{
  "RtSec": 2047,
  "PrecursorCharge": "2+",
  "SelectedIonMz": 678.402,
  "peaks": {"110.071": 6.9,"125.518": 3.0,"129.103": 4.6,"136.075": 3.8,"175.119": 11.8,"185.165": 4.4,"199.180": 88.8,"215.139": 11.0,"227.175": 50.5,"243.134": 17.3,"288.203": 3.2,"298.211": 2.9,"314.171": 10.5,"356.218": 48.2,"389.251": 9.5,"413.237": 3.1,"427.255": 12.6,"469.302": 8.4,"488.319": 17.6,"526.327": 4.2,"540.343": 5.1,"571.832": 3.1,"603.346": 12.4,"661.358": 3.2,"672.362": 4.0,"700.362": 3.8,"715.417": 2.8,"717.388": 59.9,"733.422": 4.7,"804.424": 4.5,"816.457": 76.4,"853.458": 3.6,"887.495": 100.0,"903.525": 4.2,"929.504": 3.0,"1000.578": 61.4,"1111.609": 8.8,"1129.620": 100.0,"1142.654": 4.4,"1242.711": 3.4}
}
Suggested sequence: LIELAVNDVTLR
P(correct): 0.99
Next best: none in contention
PTMs: none; Formula: C60H106N16O19; Calculated monoisotopic mass: 1354.7820 Da; Explained intensity: 91%; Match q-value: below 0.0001; Protein match: DNA gyrase subunit B (gyrB, B2URM5); Residues: 590-601; Observed mass: 1354.789 Da
Fragment matches:
175.119  y1
199.180  a2
215.139  int. TL
227.175  b2
243.134  int. IE
288.203  y2
314.171  int. ELA
356.218  b3
389.251  y3
413.237  int. ELAV
427.255  int. IELA
469.302  b4
488.319  y4
540.343  b5
603.346  y5
700.362  y6-17
717.388  y6
816.457  y7
887.495  y8
1000.578  y9
1111.609  y10-18
1129.620  y10
1242.711  y11

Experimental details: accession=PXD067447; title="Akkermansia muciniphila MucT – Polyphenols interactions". Source species: Akkermansia muciniphila ATCC BAA-835. Sample details: strain: MucT (ATCC BAA-835); material: cells; medium: basal medium; treatment: vehicle control; time: 12 h. The peptides result from digestion with trypsin. The instrument in this experiment was Orbitrap Exploris 480; ions were fragmented by HCD.